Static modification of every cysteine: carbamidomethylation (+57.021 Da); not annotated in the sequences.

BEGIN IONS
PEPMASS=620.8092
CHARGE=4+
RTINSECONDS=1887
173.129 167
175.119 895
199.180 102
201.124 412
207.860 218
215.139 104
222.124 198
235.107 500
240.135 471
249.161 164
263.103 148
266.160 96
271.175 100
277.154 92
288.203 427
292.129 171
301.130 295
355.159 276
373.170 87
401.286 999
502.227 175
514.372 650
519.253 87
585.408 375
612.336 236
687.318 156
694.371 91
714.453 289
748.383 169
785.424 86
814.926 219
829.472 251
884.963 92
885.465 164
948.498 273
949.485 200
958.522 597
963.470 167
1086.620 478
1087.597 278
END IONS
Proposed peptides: {"EKDFQGM(+15.99)LEYHKEDEALLIR": "confident, 99%"}
Modifications: oxidation on M7; Calculated monoisotopic mass: 2479.2053 Da; Precursor mass error: +1.0 ppm; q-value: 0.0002; From protein: Unconventional myosin-Vb (MYO5B, Q9ULV0); Residues: 1463-1482; Taxon: Homo sapiens; Neutral mass: 2479.208 Da; Residues whose order the peaks leave open: E1-D3, F4-M7, L8-Y10
Interpreted peaks:
m/z 175.119: y1
m/z 235.107: int. DF-CO
m/z 240.135: b2-H2O
m/z 263.103: int. DF
m/z 266.160: int. HK
m/z 271.175: y2-NH3
m/z 288.203: y2
m/z 301.130: int. YH
m/z 355.159: b3-H2O
m/z 373.170: b3
m/z 401.286: y3
m/z 502.227: b4-H2O
m/z 514.372: y4
m/z 519.253: int. KDFQ
m/z 585.408: y5
m/z 612.336: y10(2+)
m/z 687.318: b6-H2O
m/z 714.453: y6
m/z 814.926: y13(2+)
m/z 829.472: y7
m/z 958.522: y8
m/z 1086.620: y9

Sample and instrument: Species: Homo sapiens. Digested with trypsin. Fragmentation: HCD; instrument: Q Exactive HF.